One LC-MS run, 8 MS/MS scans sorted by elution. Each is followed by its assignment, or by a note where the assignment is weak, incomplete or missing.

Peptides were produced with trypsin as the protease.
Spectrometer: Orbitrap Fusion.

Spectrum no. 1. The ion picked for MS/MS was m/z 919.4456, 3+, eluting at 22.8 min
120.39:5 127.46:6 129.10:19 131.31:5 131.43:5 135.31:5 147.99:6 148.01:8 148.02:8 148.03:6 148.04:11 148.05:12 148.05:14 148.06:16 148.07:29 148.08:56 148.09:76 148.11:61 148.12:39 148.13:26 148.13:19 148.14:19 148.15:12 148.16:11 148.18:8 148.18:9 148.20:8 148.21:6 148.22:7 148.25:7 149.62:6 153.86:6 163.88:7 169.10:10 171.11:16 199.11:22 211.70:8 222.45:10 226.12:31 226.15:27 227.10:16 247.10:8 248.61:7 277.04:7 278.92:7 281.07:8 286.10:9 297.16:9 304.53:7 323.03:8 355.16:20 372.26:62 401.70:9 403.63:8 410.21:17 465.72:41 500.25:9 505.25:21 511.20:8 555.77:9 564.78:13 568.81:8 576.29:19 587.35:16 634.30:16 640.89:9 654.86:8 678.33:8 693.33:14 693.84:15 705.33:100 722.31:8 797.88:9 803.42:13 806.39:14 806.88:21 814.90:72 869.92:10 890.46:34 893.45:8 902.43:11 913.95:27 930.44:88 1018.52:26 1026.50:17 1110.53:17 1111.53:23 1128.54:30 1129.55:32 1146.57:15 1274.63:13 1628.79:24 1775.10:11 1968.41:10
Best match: APAQHAEPQPTPEQQQQSSESQPKK, probability 0.99
Elemental formula: C115H182N36O43
Explained peaks:
| m/z | ion |
|---|---|
| 372.26 | y3 |
| 587.35 | y5 |
| 803.42 | y7 |
| 890.46 | y8 |
| 1018.52 | y9 |
| 1146.57 | y10 |
| 1274.63 | y11 |
| 1628.79 | y14 |
| 814.90 | y14(2+) |
| 913.95 | y16(2+) |
| 1026.50 | y18(2+) |
| 169.10 | b2 |
| 505.25 | b5 |
| 576.29 | b6 |
| 705.33 | b7 |
| 401.70 | b8(2+) |
| 930.44 | b9 |
| 465.72 | b9(2+) |
| 1128.54 | b11 |
| 129.10 | y1-H2O |
| 1129.55 | y10-NH3 |
| 693.33 | y12-NH3(2+) |
| 806.39 | y14-NH3(2+) |
| 1110.53 | b11-H2O |
| 555.77 | b11-H2O(2+) |
| 171.11 | PT-CO internal |
| 199.11 | PT internal |
| 226.12 | PQ internal |
| 226.15 | PK internal |
| 227.10 | EP internal |
| 297.16 | PAQ internal |
| 355.16 | EPQ internal |
| 634.30 | PAQHAE internal |
| 693.84 | y12-NH3(2+) M+1 |
| 806.88 | y14-NH3(2+) M+1 |
| 1111.53 | b11-H2O M+1 |

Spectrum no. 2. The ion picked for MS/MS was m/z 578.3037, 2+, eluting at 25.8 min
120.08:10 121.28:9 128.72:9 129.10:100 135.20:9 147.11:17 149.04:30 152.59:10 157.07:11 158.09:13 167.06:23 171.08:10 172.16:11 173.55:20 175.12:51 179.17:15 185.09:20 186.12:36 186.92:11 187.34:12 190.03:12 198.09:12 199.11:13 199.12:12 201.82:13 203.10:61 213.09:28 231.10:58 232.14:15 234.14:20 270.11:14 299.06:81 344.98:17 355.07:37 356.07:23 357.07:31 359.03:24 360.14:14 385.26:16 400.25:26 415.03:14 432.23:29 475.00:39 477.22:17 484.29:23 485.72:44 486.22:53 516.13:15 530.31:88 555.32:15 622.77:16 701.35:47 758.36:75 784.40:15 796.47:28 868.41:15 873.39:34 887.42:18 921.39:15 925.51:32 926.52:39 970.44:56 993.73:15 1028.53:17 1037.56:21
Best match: TEELQAHLSK, probability 0.99
Elemental formula: C49H82N14O18
Explained peaks:
| m/z | ion |
|---|---|
| 147.11 | y1 |
| 234.14 | y2 |
| 484.29 | y4 |
| 555.32 | y5 |
| 796.47 | y7 |
| 925.51 | y8 |
| 231.10 | b2 |
| 360.14 | b3 |
| 129.10 | y1-H2O |
| 213.09 | b2-H2O |
| 203.10 | a2 |

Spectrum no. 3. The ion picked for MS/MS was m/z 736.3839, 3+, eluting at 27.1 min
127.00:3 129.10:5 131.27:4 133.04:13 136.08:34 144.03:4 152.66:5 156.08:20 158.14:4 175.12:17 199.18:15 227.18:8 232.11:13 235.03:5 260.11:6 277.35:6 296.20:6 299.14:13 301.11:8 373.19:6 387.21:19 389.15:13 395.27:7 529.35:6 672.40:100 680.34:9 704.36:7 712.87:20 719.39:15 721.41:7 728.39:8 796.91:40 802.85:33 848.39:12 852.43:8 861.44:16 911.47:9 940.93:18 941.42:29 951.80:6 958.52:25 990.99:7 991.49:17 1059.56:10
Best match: LLC[Carbamidomethyl]VEPAPPRHEKPQAEVH, probability 0.90
Elemental formula: C97H155N29O28S
Explained peaks:
| m/z | ion |
|---|---|
| 156.08 | y1 |
| 680.34 | y6 |
| 712.87 | y12(2+) |
| 796.91 | y14(2+) |
| 861.44 | y15(2+) |
| 990.99 | y17(2+) |
| 227.18 | b2 |
| 387.21 | b3 |
| 704.36 | y12-NH3(2+) |
| 852.43 | y15-H2O(2+) |
| 199.18 | a2 |
| 373.19 | LC[Carbamidomethyl]V internal |
| 389.15 | C[Carbamidomethyl]VE internal |
| 133.04 | imm(C(cam)) |
| 991.49 | y17(2+) M+1 |

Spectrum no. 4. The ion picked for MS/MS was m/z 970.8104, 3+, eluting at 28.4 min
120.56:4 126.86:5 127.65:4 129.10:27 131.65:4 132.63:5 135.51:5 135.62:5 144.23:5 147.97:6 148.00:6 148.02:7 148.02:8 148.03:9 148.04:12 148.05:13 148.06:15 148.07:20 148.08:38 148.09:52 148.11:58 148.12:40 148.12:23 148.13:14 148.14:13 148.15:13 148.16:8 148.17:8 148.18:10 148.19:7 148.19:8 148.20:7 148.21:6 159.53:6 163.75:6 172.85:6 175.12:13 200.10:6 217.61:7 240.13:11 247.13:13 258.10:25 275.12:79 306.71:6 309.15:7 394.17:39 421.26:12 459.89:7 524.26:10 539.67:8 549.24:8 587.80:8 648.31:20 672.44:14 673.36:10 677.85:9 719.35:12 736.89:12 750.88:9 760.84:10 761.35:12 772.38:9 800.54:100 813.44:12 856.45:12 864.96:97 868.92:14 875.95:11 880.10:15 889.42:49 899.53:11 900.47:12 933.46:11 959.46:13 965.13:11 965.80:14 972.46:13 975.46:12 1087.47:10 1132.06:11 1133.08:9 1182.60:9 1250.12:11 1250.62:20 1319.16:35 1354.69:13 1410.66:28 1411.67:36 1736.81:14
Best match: HHHHVAGAQAKPTQPVQDSGYQDRVF, probability 0.90
Elemental formula: C127H188N42O38
Explained peaks:
| m/z | ion |
|---|---|
| 421.26 | y3 |
| 1410.66 | y12 |
| 1736.81 | y15 |
| 868.92 | y15(2+) |
| 1132.06 | y21(2+) |
| 1250.12 | y23(2+) |
| 275.12 | b2 |
| 549.24 | b4 |
| 648.31 | b5 |
| 719.35 | b6 |
| 975.46 | b9 |
| 587.80 | b11(2+) |
| 750.88 | b14(2+) |
| 148.08 | y1-H2O |
| 761.35 | y13-NH3(2+) |
| 394.17 | b3-H2O |
| 1354.69 | b13-H2O |
| 677.85 | b13-H2O(2+) |
| 247.13 | a2 |
| 965.13 | precursor-NH3(3+) |
| 200.10 | AGA internal |
| 1250.62 | y23(2+) M+1 |
| 1411.67 | y12 M+1 |

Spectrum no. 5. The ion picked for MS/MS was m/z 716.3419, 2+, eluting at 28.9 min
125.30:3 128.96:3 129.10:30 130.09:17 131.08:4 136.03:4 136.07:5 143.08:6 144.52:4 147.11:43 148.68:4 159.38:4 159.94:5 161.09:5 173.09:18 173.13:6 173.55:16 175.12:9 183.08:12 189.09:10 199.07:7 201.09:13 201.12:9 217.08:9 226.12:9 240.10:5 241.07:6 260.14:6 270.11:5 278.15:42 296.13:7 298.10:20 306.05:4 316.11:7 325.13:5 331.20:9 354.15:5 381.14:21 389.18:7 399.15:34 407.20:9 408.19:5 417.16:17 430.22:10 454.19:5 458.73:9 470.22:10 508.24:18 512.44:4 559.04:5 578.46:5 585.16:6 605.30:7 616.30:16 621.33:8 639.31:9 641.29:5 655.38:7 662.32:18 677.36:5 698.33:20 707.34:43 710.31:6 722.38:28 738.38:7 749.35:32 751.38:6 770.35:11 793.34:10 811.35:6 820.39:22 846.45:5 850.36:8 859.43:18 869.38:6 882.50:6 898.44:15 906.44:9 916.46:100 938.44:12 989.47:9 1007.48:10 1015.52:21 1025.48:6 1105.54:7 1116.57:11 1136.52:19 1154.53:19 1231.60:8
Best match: EADTVGHTLTEMK, probability 0.99
Elemental formula: C59H98N16O23S
Explained peaks:
| m/z | ion |
|---|---|
| 147.11 | y1 |
| 278.15 | y2 |
| 407.20 | y3 |
| 508.24 | y4 |
| 621.33 | y5 |
| 722.38 | y6 |
| 859.43 | y7 |
| 430.22 | y7(2+) |
| 916.46 | y8 |
| 458.73 | y8(2+) |
| 1015.52 | y9 |
| 1116.57 | y10 |
| 1231.60 | y11 |
| 616.30 | y11(2+) |
| 201.09 | b2 |
| 316.11 | b3 |
| 417.16 | b4 |
| 710.31 | b7 |
| 811.35 | b8 |
| 1025.48 | b10 |
| 1154.53 | b11 |
| 129.10 | y1-H2O |
| 130.09 | y1-NH3 |
| 260.14 | y2-H2O |
| 389.18 | y3-H2O |
| 898.44 | y8-H2O |
| 183.08 | b2-H2O |
| 298.10 | b3-H2O |
| 399.15 | b4-H2O |
| 793.34 | b8-H2O |
| 906.44 | b9-H2O |
| 1007.48 | b10-H2O |
| 1136.52 | b11-H2O |
| 173.09 | a2 |
| 707.34 | precursor-H2O(2+) |
| 173.13 | TV-CO internal |
| 189.09 | DT-CO internal |
| 199.07 | DT-H2O internal |
| 201.12 | TV internal |
| 217.08 | DT internal |
| 296.13 | GHT internal |

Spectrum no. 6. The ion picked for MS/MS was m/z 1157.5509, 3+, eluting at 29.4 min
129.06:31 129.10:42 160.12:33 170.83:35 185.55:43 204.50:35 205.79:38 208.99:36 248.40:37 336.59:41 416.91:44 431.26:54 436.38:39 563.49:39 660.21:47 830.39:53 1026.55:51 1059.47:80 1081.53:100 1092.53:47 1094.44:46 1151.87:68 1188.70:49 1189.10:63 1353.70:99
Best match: NDNQDYKSEPYKSESGFKPTEPAQEAVGQVK, probability 0.60 or none of these, probability 0.40
Explained peaks:
| m/z | ion |
|---|---|
| 431.26 | y4 |
| 1026.55 | y10 |
| 1353.70 | y13 |
| 1189.10 | y22(2+) |
| 1094.44 | b9 |
| 1059.47 | b18(2+) |
| 129.10 | y1-H2O |
| 1151.87 | precursor-NH3(3+) |

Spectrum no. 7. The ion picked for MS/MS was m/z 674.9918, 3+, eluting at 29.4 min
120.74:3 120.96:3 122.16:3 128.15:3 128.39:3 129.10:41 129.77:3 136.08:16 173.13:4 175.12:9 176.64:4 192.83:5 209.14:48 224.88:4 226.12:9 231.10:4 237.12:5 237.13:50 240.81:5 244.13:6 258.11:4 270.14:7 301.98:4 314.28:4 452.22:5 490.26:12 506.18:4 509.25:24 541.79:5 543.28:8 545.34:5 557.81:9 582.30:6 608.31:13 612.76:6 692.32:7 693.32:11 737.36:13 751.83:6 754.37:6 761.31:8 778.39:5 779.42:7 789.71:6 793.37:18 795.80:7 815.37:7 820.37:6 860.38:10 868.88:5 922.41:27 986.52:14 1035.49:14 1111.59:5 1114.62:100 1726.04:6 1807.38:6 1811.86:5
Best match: AADKMEDVKIETSDISDR, probability 0.99
Elemental formula: C82H139N23O34S
Explained peaks:
| m/z | ion |
|---|---|
| 175.12 | y1 |
| 490.26 | y4 |
| 692.32 | y6 |
| 793.37 | y7 |
| 922.41 | y8 |
| 1035.49 | y9 |
| 582.30 | y10(2+) |
| 258.11 | b3 |
| 761.31 | b7 |
| 860.38 | b8 |
| 237.12 | y4-NH3(2+) |
| 509.25 | y9-H2O(2+) |

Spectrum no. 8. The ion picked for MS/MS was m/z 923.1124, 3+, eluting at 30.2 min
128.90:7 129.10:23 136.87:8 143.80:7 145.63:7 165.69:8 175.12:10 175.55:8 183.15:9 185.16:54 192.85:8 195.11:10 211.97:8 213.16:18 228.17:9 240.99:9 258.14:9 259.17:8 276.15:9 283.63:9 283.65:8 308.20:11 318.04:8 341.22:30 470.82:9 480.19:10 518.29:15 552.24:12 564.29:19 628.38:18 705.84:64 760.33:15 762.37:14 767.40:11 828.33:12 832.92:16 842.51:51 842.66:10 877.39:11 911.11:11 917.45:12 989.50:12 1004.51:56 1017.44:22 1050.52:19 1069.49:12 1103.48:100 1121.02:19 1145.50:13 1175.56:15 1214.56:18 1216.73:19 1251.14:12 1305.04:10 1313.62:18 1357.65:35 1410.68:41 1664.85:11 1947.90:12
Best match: VIQWATYHKDDPPLPEDDENKEK, probability 0.90
Elemental formula: C123H183N31O42
Explained peaks:
| m/z | ion |
|---|---|
| 276.15 | y2 |
| 518.29 | y4 |
| 762.37 | y6 |
| 877.39 | y7 |
| 1103.48 | y9 |
| 552.24 | y9(2+) |
| 1313.62 | y11 |
| 1410.68 | y12 |
| 705.84 | y12(2+) |
| 1121.02 | y19(2+) |
| 213.16 | b2 |
| 341.22 | b3 |
| 1357.65 | b11 |
| 1664.85 | b14 |
| 832.92 | b14(2+) |
| 129.10 | y1-H2O |
| 258.14 | y2-H2O |
| 185.16 | a2 |
| 917.45 | precursor-NH3(3+) |
| 195.11 | PP internal |
| 308.20 | PPL internal |